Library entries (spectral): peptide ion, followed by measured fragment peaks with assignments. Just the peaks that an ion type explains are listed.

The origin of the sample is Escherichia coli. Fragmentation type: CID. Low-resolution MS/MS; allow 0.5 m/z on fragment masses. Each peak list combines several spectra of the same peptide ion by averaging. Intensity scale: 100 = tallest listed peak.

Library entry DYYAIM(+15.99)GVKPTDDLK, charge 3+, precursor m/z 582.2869
<pre>
  251.00; 14 <a2>
  279.00; 6 <b2>
  408.90; 3 <y7(2+)>
  441.90; 2 <b3>
  486.90; 3 <y9(2+)>
  489.60; 2 <y13(3+)>
  512.90; 2 <b4>
  560.60; 6 <y10(2+)>
  617.00; 11 <y11(2+)>
  652.30; 28 <y12(2+)>
  688.20; 6 <y6>
  733.80; 100 <y13(2+)>
  929.20; 4 <b8>
  930.20; 2 <b8+i>
</pre>
Match confidence: 0.99